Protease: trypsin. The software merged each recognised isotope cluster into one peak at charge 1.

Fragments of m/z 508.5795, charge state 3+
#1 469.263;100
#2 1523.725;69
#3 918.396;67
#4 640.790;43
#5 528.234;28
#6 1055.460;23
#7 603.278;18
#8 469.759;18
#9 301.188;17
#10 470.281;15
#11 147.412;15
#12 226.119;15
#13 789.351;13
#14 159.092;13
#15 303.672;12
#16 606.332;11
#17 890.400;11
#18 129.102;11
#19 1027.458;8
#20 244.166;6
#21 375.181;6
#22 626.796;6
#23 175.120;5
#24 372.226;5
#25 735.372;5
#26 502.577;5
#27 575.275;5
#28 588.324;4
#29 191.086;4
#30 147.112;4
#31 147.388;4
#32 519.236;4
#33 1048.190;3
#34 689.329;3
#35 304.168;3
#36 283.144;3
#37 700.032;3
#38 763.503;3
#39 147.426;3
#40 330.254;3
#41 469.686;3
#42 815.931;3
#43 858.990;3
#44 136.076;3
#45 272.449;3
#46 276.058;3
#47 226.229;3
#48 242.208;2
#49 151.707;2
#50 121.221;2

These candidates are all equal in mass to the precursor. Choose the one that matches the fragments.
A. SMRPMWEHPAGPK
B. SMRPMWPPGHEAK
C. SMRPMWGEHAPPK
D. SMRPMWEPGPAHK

Choice A, SMRPMWEHPAGPK. b and y ions matched: 15 for A, 6 for B, 8 for C and 9 for D.

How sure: 0.99
Fragment annotation: y1 147.112, y2 244.166, y3 301.188, y4 372.226, y6 606.332, y6(2+) 303.672, y7 735.372, y10(2+) 575.275, b3 375.181, b5 603.278, b6 789.351, b7 918.396, b8 1055.460, b8(2+) 528.234, b11(2+) 640.790, y1-H2O 129.102, b8-H2O(2+) 519.236, a2 191.086, a7 890.400, a8 1027.458, prec-H2O(3+) 502.577, prec 1523.725, internal PAG 226.119, imm W 159.092